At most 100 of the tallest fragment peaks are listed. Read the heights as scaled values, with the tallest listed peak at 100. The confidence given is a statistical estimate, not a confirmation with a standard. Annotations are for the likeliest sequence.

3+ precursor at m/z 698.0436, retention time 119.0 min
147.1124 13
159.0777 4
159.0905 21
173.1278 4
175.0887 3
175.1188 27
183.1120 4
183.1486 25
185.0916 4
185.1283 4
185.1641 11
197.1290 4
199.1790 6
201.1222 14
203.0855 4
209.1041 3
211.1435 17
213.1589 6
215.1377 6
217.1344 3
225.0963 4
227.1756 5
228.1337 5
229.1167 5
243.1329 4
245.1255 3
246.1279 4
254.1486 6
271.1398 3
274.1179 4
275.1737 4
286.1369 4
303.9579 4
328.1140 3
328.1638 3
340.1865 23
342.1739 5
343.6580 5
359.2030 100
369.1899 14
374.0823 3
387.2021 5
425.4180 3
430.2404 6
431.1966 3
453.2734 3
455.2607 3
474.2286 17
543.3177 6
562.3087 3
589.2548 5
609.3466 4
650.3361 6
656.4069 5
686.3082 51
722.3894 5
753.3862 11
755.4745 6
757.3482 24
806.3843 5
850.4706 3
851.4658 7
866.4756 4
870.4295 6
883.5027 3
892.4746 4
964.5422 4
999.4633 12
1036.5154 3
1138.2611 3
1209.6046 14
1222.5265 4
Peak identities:
ion	m/z
Imm-W	159.0905
a2+	173.1278
y1+	175.1188
b2-H2O+	183.1120
int PI-CO	183.1486
int PS	185.0916
int IA	185.1283
int VP	197.1290
int LL-CO	199.1790
b2+	201.1222
int PI	211.1435
int IE-CO	215.1377
int LL	227.1756
int LN	228.1337
int IE	243.1329
y2-NH3+	245.1255
int GVP	254.1486
int NGV	271.1398
int SW	274.1179
int PDD	328.1140
int PIE	340.1865
y3-NH3+	342.1739
y6++	343.6580
y3+	359.2030
b3-H2O+	369.1899
b3+	387.2021
y4+	474.2286
y5+	589.2548
y6+	686.3082
y7+	757.3482
b8-NH3+	866.4756
y8+	870.4295
b8+	883.5027
y9+	999.4633
y11+	1209.6046
Hits:
1. ISWLLNGVPIEIAPDDPSR [near certain, 99%]
Mods: none | Chemical formula: C95H150N24O29 | Intensity explained: 72% | Backbone bonds with an ion: 11 of 18 | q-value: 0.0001 | From protein: Neuronal cell adhesion molecule (NRCAM, A0ABI7X4R3) | Protein positions: 392-410 | Species: Felis catus | Observed mass: 2091.109 Da | Order not shown by the fragments: I1-S2, L4-V8, P9-I10, P17-S18

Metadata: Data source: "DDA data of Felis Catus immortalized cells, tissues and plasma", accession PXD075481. Species of origin: Felis catus. Recorded for this sample: material: brain tissue; health: healthy. The proteins had been digested by trypsin. Mass spectrometer: Q Exactive HF. Fragmentation method: HCD.